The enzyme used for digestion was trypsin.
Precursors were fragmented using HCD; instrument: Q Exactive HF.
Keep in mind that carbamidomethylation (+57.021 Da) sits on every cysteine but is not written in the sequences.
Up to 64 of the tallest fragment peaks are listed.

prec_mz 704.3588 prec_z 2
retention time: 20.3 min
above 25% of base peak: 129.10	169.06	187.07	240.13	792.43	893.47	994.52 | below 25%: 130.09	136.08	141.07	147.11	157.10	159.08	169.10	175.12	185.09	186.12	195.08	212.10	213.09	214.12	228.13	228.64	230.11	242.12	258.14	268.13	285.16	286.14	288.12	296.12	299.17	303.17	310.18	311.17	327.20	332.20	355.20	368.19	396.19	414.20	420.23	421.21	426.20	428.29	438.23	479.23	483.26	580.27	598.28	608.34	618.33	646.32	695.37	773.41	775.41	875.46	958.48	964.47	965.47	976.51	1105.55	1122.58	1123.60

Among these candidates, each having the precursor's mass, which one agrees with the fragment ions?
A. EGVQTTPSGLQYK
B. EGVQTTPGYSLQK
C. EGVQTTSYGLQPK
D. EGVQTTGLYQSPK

Choose A, EGVQTTPSGLQYK. Match counts for b and y ions: 12 for A, 9 for B, 8 for C and 8 for D.

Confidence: 99%
Peak annotations:
| m/z | ion |
|---|---|
| 129.10 | y1-H2O |
| 130.09 | y1-NH3 |
| 136.08 | imm(Y) |
| 147.11 | y1 |
| 157.10 | internal-GV |
| 159.08 | a2 |
| 169.06 | b2-H2O |
| 185.09 | internal-PS |
| 187.07 | b2 |
| 212.10 | internal-QT-H2O |
| 228.13 | internal-VQ |
| 230.11 | internal-QT |
| 242.12 | internal-PSG |
| 258.14 | a3 |
| 268.13 | b3-H2O |
| 285.16 | internal-GVQ |
| 286.14 | b3 |
| 299.17 | internal-GLQ |
| 310.18 | y2 |
| 355.20 | internal-PSGL |
| 396.19 | b4-H2O |
| 414.20 | b4 |
| 420.23 | y3-H2O |
| 438.23 | y3 |
| 483.26 | internal-PSGLQ |
| 598.28 | b6-H2O |
| 608.34 | y5 |
| 646.32 | internal-PSGLQY |
| 695.37 | y6 |
| 792.43 | y7 |
| 875.46 | y8-H2O |
| 893.47 | y8 |
| 976.51 | y9-H2O |
| 994.52 | y9 |
| 1105.55 | y10-NH3 |
| 1122.58 | y10 |